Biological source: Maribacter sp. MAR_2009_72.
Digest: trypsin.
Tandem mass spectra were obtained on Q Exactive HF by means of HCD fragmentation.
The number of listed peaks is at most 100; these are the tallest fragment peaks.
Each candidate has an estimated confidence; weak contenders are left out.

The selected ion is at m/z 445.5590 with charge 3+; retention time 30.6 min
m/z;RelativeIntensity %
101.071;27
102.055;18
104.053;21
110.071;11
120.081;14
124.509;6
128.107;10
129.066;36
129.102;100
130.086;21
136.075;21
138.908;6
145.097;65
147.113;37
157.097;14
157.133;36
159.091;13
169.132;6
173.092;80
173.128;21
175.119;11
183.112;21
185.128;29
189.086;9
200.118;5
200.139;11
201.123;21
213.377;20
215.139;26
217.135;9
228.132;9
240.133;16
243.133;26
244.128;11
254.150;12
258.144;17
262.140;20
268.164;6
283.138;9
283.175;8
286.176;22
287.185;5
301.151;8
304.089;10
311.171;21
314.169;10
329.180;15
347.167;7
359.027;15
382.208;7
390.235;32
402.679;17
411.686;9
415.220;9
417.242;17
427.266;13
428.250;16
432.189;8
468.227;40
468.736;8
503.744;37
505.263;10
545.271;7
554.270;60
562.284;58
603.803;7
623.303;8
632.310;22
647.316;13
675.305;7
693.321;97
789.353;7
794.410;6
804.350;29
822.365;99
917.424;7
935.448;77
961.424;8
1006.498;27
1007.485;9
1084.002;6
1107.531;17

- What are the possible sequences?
  AGVTALEMGDKDK
Confidence: confident
Not ruled out: none close

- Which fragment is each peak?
  101.071,a2
102.055,immonium E
104.053,immonium M
129.066,b2
129.102,y1-H2O
130.086,y1-NH3
145.097,int TA-CO
147.113,y1
157.097,int GV
157.133,int AL-CO
173.092,int TA
173.128,int VT-CO
183.112,int VT-H2O
185.128,int AL
200.139,a3
201.123,int VT
215.139,int LE-CO
228.132,b3
240.133,int GVT-H2O
243.133,int LE
244.128,y2-H2O
258.144,int GVT
262.140,y2
268.164,int TAL-H2O
286.176,int TAL
301.151,int GDK
311.171,b4-H2O
314.169,int ALE
329.180,b4
347.167,y6 2+
382.208,b5-H2O
390.235,y3
402.679,y7-H2O 2+
411.686,y7 2+
415.220,int TALE
432.189,int MGDK
468.227,y8 2+
503.744,y9 2+
505.263,y4
545.271,y10-H2O 2+
554.270,y10 2+
562.284,y5
603.803,y11 2+
623.303,y12-H2O 2+
632.310,y12 2+
675.305,y6-H2O
693.321,y6
804.350,y7-H2O
822.365,y7
917.424,y8-H2O
935.448,y8
1006.498,y9
1107.531,y10

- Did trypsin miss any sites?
  It contains 1, located after K11.

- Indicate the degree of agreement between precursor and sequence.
  The m/z should be 445.5589 in theory, so the error is +0.3 ppm.

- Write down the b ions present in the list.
  b2, b3 and b4.

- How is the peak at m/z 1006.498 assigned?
  m/z: 1006.498 | Ion: y9 | Description: the last 9 residues (ALEMGDKDK), charge 1+